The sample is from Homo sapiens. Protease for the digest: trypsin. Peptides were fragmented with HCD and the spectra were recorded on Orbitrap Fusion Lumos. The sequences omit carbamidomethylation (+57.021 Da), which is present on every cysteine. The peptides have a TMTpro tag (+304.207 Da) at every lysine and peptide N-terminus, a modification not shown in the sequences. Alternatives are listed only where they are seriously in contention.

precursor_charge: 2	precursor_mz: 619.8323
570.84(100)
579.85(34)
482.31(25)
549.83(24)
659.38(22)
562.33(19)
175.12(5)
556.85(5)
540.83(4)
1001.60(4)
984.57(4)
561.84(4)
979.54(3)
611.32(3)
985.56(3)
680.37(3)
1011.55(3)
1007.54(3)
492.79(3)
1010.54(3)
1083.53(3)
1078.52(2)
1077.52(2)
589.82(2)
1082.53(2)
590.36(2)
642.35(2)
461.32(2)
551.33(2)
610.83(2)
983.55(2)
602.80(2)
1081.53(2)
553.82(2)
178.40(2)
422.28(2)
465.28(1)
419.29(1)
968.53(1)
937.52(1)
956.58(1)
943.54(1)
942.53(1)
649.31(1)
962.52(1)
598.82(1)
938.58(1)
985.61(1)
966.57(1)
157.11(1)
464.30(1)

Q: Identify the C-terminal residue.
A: The residue is arginine (R).

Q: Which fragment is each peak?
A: 175.12 -> y1, 482.31 -> y4, 649.31 -> y5, 461.32 -> b1, 590.36 -> b2, 157.11 -> y1-18, 464.30 -> y4-18, 465.28 -> y4-17, 551.33 -> y5-98, 680.37 -> y6-98, 659.38 -> b3-98, 966.57 -> b6-98, 570.84 -> precursor-98^2, 610.83 -> precursor-18^2, 611.32 -> precursor-17^2

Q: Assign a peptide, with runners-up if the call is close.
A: RES[+79.9663]PPIR
Reliability: very strong, 98%

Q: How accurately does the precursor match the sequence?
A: Calculated m/z: 619.8325; error: -0.3 ppm.